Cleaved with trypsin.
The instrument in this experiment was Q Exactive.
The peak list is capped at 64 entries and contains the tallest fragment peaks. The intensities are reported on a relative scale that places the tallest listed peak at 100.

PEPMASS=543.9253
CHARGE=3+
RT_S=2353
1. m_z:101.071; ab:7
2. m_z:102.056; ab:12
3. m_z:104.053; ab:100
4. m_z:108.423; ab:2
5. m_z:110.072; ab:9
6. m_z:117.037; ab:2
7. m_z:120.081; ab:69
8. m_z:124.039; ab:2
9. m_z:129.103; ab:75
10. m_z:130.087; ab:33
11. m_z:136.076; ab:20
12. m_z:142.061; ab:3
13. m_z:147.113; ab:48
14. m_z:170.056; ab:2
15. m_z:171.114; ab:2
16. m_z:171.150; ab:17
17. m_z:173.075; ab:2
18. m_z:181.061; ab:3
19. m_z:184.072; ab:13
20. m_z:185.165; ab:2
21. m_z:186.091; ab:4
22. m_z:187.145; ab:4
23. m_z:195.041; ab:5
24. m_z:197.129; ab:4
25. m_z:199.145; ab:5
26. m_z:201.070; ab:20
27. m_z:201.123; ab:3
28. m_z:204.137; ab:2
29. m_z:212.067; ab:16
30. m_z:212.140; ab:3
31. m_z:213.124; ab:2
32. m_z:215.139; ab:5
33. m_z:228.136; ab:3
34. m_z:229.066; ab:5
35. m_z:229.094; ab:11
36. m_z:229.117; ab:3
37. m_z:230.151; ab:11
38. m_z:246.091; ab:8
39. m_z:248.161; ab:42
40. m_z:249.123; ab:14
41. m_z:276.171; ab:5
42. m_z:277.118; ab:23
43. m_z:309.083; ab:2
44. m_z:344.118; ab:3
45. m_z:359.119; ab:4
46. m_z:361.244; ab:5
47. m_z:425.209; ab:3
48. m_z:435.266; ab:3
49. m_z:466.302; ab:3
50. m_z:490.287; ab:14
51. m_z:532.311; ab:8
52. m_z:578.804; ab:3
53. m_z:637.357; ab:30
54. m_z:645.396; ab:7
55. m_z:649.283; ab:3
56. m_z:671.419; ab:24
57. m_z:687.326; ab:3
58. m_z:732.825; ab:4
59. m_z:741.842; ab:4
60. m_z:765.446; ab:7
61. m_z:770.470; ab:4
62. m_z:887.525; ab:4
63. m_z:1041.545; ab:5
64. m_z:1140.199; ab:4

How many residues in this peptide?
Peptide length = 13 residues.

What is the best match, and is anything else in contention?
MNNNDEFKFEITK
Reliability: confident, 99%

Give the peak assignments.
104.053: Imm-M, 129.103: y_1-H2O, 120.081: Imm-F, 147.113: y_1, 248.161: y_2, 130.087: y_1-NH3, 637.357: y_5, 277.118: internal EF, 490.287: y_4, 249.123: internal EF-CO, 102.056: Imm-E, 230.151: y_2-H2O, 229.094: internal NN, 246.091: b_2, 765.446: y_6, 276.171: internal FK, 361.244: y_3, 229.066: b_2-NH3, 215.139: internal IT, 359.119: internal NDE, 197.129: internal IT-H2O, 187.145: internal IT-CO, 578.804: y_9 2+, 344.118: internal NND

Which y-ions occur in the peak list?
y1, y2, y3, y4, y5, y6 and y9.

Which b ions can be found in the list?
b2.

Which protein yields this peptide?
Transcriptional coactivator p15 (PC4) C-terminal domain-containing protein (TPE_1082, S5ZZC1, Treponema pedis), residues 1 to 13.